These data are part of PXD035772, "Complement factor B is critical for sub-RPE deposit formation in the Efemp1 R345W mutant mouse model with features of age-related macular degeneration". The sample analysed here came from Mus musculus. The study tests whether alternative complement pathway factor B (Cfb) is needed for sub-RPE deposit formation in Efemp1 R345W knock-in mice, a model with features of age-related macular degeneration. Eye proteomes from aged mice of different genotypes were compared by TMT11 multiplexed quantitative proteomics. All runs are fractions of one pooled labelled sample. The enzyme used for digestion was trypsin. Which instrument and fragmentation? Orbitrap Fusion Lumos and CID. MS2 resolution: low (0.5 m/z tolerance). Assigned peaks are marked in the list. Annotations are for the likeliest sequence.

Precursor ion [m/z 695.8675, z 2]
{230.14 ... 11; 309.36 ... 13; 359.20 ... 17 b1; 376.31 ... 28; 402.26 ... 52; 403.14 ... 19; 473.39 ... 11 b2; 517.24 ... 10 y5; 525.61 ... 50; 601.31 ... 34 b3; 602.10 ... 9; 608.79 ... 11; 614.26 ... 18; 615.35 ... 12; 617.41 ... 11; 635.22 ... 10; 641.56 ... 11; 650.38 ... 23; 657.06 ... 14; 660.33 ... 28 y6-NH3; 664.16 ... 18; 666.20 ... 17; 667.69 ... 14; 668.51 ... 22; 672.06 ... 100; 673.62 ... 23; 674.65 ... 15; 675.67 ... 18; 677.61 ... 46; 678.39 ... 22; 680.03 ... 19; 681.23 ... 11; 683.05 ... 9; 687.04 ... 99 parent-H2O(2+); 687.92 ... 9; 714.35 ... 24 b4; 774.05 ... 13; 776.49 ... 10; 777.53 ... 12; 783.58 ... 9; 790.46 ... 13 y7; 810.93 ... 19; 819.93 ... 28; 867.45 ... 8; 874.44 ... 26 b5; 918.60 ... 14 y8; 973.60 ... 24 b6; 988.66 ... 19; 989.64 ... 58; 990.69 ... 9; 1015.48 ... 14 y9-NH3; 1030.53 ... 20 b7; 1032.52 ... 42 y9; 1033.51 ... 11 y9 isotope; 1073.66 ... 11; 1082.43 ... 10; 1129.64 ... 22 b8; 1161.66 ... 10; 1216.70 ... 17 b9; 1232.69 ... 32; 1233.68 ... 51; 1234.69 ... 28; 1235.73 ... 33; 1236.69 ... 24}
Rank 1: [+229.1629]-ENQIC[+57.0215]VGVSR
Confidence: 99%
Mods: a TMT 6/10/11-plex tag on the N-terminus and carbamidomethylation on C5
Molecular formula: C54[13C]4H100N17[15N]O19S
Calculated monoisotopic mass: 1389.7237 Da
Error: -2.4 ppm
Bonds covered: 9 of 9
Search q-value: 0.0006
Protein match: SH3 and cysteine-rich domain-containing protein 2 (Stac2, Q8R1B0)
Neutral mass: 1389.720 Da
Order not fixed by the main ion series: none